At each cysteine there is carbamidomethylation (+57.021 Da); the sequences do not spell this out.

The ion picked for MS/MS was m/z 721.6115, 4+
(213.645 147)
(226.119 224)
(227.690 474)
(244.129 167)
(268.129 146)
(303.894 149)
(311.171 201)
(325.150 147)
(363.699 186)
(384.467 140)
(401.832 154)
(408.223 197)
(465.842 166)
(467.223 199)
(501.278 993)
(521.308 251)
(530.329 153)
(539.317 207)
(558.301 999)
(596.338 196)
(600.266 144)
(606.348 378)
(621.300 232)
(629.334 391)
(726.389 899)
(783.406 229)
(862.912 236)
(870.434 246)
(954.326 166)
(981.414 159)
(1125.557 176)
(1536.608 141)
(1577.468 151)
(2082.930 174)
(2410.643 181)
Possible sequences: {"GLTGPIGPP(+15.99)GPAGAP(+15.99)GDKGETGPSGPAGPTGAR": "35%", "other": "65%"}
Precursor neutral mass: 2882.417 Da
Fragment matches:
558.301,y6
501.278,y5
726.389,y8
629.334,y7
521.308,b6-H2O
870.434,y10
862.912,y19++
783.406,y9
226.119,int. GPA
539.317,b6
311.171,b4-H2O
467.223,int. P(+15.99)GPAGA
408.223,b5-H2O
596.338,b7
363.699,y8++
1125.557,y13
244.129,int. DK
325.150,int. GPP(+15.99)G
268.129,int. GPP(+15.99)

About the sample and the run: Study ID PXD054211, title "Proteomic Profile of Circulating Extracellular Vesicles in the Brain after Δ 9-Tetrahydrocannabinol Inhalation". The sample was obtained from Rattus norvegicus. Experimental condition: strain: Wistar; material: cerebrospinal fluid extracellular vesicles; extract: size-exclusion EV isolation, RIPA lysis, tryptic digest. Protein digestion was performed with trypsin. The mass spectrometer used for acquisition was Q Exactive HF-X.